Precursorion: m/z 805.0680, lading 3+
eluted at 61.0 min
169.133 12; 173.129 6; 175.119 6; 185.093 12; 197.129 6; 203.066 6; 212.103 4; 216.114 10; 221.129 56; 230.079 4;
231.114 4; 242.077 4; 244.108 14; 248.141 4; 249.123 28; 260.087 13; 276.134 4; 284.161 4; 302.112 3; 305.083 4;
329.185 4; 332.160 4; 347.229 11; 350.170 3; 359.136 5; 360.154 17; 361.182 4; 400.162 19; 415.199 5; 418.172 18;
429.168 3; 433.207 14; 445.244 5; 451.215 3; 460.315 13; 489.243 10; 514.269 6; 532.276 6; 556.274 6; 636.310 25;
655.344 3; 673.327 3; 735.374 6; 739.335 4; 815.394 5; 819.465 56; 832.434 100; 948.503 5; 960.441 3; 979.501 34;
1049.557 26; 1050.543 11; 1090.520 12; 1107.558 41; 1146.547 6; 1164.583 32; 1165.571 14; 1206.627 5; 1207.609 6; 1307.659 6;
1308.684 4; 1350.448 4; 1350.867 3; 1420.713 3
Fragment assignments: {"y1+": 175.119, "y3+": 361.182, "y4+": 489.243, "y5+": 636.310, "y6+": 735.374, "y7+": 832.434, "y8+": 979.501, "y9+": 1107.558, "y10+": 1206.627, "y11+": 1307.659, "b2+": 249.123, "b3+": 350.170, "b4+": 451.215, "y7-NH3+": 815.394, "y9-NH3+": 1090.520, "b2-H2O+": 231.114, "b3-H2O+": 332.160, "b4-H2O+": 433.207, "b5-H2O+": 532.276, "b9-H2O+": 960.441, "a2+": 221.129, "int. PV-CO": 169.133, "int. PV": 197.129, "int. DN": 230.079, "int. QF-CO": 248.141, "int. QF": 276.134}
Peptide call: TFTTVADNQQTVQFPVFQGER
Estimated probability: 0.99
Modifications: none
Molecular formula: C107H161N29O35
Precursor mass error: +4.6 ppm
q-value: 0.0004
Another precursor seems to contribute: SDGWDTEPFDLTVK, charge 2, m/z 805.38; its peaks: b2+ 203.066, b3+ 260.087, y3+ 347.229, y4+ 460.315, y7+ 819.465, y8+ 948.503, y9+ 1049.557, y10+ 1164.583

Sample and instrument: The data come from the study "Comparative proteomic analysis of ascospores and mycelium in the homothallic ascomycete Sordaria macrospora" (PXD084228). The sample derives from Sordaria macrospora. Sample conditions: genotype: wild type; medium: SWG medium. The digesting enzyme was trypsin. MS2 spectra: HCD, acquired on Q Exactive HF.